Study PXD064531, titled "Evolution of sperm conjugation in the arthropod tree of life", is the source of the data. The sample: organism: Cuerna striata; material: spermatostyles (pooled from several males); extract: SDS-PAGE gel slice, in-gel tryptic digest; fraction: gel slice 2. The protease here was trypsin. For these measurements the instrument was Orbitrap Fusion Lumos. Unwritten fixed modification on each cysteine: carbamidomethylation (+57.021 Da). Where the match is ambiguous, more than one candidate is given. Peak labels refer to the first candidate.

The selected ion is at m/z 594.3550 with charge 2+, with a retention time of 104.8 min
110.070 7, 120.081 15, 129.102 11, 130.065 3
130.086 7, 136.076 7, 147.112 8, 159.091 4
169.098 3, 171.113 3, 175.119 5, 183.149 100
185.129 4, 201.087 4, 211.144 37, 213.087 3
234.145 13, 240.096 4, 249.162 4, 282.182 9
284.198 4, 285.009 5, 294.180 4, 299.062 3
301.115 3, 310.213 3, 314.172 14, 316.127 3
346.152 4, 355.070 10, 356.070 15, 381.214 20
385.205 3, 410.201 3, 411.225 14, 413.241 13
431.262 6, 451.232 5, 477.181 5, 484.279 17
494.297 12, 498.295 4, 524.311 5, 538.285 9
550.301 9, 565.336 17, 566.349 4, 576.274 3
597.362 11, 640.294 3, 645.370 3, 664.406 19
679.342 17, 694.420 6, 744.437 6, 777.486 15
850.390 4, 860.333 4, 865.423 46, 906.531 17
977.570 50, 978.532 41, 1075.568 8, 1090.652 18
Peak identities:
  120.081 immonium F
  129.102 y1-H2O
  130.086 y1-NH3
  147.112 y1
  171.113 VA internal
  183.149 a2
  185.129 IA internal
  201.087 AE internal
  211.144 b2
  234.145 y2
  282.182 b3
  284.198 IVA internal
  314.172 IAE internal
  381.214 y3
  411.225 b4
  413.241 AEIV internal
  494.297 y4
  524.311 b5
  565.336 y5
  664.406 y6
  694.420 b7
  777.486 y7
  906.531 y8
  977.570 y9
  1090.652 y10
Candidate sequences:
  PIAEIVALFSK 99%
Mods: none; Molecular formula: C57H94N12O15; Monoisotopic mass: 1186.6962 Da; Error: -0.6 ppm; Intensity explained: 59%; Bonds covered: 10 of 10; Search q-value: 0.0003; Order not fixed by the main ion series: none